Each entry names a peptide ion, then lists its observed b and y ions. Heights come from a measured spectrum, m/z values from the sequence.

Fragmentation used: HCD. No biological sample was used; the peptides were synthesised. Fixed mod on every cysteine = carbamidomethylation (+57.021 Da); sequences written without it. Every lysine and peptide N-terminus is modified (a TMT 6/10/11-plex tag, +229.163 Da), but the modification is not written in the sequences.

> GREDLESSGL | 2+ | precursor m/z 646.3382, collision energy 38
(132.102,327) (y1)
(189.123,551) (y2)
(276.155,184) (y3)
(363.187,82) (y4)
(400.727,204) (b5 2+)
(443.293,41) (b2)
(465.248,1000) (b6 2+)
(508.764,469) (b7 2+)
(552.280,469) (b8 2+)
(580.791,633) (b9 2+)
(605.314,41) (y6)
(687.362,286) (b4)
(800.446,61) (b5)
(929.489,184) (b6)
(1016.521,82) (b7)
(1103.553,41) (b8)
(1160.574,61) (b9)

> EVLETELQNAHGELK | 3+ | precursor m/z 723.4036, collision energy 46
(359.213,990) (b1)
(376.276,560) (y1)
(406.745,70) (y5 2+)
(442.264,10) (y6 2+)
(458.281,1000) (b2)
(489.360,380) (y2)
(571.365,750) (b3)
(618.402,130) (y3)
(675.424,570) (y4)
(700.408,760) (b4)
(801.456,340) (b5)
(812.483,100) (y5)
(883.520,20) (y6)
(930.498,430) (b6)
(997.563,20) (y7)
(1043.582,80) (b7)
(1171.641,20) (b8)

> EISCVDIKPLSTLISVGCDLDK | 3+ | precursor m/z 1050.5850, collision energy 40
(359.213,580) (b1)
(360.210,70) (y4 2+)
(376.276,1000) (y1)
(472.297,250) (b2)
(491.303,190) (y2)
(559.329,140) (b3)
(604.387,340) (y3)
(702.402,560) (b8 2+)
(719.360,210) (b4)
(750.928,50) (b9 2+)
(807.470,140) (b10 2+)
(818.428,140) (b5)
(850.987,130) (b11 2+)
(901.510,200) (b12 2+)
(933.455,950) (b6)
(936.466,420) (y6)
(958.052,140) (b13 2+)
(1014.594,90) (b14 2+)
(1035.534,160) (y7)
(1046.539,280) (b7)
(1052.608,30) (y15 2+)
(1058.110,50) (b15 2+)
(1109.150,20) (y16 2+)
(1122.566,380) (y8)
(1235.650,130) (y9)
(1348.734,70) (y10)
(1403.797,90) (b8)
(1449.782,40) (y11)
(1536.814,40) (y12)
(1746.951,60) (y14)

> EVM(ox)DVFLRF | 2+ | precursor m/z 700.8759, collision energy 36
(322.187,50) (y2)
(359.213,500) (b1)
(458.281,200) (b2)
(582.340,100) (y4)
(605.317,50) (b3)
(618.336,50) (b8 2+)
(681.408,1000) (y5)
(720.344,350) (b4)
(796.435,100) (y6)
(819.412,200) (b5)
(966.480,150) (b6)